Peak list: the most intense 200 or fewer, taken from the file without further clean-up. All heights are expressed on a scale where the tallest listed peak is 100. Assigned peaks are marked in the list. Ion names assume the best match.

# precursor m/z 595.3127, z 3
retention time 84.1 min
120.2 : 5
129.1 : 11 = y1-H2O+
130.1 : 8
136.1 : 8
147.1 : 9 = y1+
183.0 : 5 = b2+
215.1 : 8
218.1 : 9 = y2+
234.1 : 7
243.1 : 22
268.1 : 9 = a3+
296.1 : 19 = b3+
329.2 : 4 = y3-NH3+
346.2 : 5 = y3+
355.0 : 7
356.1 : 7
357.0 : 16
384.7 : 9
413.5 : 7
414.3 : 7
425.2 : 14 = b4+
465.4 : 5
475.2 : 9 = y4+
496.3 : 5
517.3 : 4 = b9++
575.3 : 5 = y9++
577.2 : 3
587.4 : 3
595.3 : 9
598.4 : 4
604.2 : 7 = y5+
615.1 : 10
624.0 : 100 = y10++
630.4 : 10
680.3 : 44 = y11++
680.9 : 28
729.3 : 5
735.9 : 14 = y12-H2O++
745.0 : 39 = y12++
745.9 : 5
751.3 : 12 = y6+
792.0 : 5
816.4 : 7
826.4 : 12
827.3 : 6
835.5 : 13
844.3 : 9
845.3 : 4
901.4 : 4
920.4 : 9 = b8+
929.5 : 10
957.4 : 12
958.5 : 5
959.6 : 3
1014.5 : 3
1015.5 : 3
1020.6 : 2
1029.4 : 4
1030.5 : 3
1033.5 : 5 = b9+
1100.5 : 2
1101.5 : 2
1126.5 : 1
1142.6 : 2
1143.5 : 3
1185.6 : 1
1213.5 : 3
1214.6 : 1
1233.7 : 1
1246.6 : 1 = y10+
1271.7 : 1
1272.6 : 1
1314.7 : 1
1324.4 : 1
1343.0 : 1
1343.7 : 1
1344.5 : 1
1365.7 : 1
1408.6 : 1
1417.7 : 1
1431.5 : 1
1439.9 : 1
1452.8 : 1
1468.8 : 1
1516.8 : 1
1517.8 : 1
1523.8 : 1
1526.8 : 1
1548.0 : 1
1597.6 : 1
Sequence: (-17.03)-QALELPRELFEEQAK - 99%
PTMs: cyclisation to pyroglutamate on the N-terminus
Calculated mass: 1782.9152 Da
Error: +0.6 ppm
Intensity explained: 50%
Cleavages seen: 12 of 14
Precursor neutral mass: 1782.916 Da
Stretches of unproven order: Q1-A2, R7-E8

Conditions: Cleavage enzyme: trypsin. Fragmentation: HCD; instrument: Orbitrap Fusion. Expect fragment mass errors of up to 0.5 m/z.